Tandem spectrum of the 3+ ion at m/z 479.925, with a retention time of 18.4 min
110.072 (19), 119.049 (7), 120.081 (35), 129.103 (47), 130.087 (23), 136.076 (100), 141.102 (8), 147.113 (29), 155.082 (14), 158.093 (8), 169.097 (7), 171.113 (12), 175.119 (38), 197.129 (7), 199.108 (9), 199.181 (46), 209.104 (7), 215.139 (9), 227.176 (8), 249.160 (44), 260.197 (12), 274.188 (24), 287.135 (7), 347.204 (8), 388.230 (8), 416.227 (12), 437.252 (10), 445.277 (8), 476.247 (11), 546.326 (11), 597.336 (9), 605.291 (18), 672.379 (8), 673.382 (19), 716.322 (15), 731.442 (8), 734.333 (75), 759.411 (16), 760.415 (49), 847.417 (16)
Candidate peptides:
#1 YIQAAC(cam)K(cam)TGQIK 0.85
Calculated monoisotopic mass: 1436.7446 Da
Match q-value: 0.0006
Order taken from the database: Y1-A4, A5-C6, G9-Q10
Ions assigned: immonium Y = 136.076 | y1-18 = 129.103 | a2 = 249.160 | y1 = 147.113 | y1-17 = 130.087 | y2 = 260.197 | b4 = 476.247 | y5 = 546.326 | y4 = 445.277 | y6 = 731.442 | int. TGQ = 287.135

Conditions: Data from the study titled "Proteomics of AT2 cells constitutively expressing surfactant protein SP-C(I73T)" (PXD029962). Taxon: Mus musculus. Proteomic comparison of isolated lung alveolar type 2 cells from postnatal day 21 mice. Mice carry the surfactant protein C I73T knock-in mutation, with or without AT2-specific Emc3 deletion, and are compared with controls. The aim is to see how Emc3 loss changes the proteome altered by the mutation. Recorded for this sample: strain: C57BL/6J; material: isolated lung alveolar type 2 cells; genotype: wild type (WT/CreERT). The digestion used trypsin. Spectra were acquired by HCD fragmentation; the instrument was Q Exactive HF.